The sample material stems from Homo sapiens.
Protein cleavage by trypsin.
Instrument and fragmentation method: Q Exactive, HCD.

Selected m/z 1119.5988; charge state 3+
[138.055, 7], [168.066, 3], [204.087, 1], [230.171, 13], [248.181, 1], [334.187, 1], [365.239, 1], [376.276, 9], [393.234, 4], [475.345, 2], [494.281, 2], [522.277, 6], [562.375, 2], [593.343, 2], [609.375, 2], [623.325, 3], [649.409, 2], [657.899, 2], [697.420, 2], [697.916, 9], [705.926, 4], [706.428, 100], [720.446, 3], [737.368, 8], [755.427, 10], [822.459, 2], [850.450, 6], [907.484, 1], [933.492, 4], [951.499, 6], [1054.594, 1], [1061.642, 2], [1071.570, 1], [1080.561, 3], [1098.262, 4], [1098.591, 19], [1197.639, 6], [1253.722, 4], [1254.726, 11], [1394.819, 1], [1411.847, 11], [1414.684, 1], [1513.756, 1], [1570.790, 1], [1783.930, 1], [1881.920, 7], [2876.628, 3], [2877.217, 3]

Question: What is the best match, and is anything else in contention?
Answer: (tmt)-YETNLTFVGC(cam)VGM(ox)LDPPRIEVASSVK(tmt)
Confidence: strong, 90%

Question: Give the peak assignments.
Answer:
376.276	y1
475.345	y2
562.375	y3
649.409	y4
720.446	y5
1061.642	y8
609.375	y9(2+)
657.899	y10(2+)
1411.847	y11
706.428	y11(2+)
393.234	b1
522.277	b2
623.325	b3
737.368	b4
850.450	b5
951.499	b6
1197.639	b8
1414.684	b10
1513.756	b11
1570.790	b12
1394.819	y11-NH3
697.420	y11-H2O(2+)
697.916	y11-NH3(2+)
755.427	y12-NH3(2+)
1071.570	y18-H2O(2+)
933.492	b6-H2O
1881.920	b15-CH4SO
365.239	a1
494.281	a2
822.459	a5
1098.262	parent-CH4SO(3+)
593.343	PPRIE internal
230.171	tag ion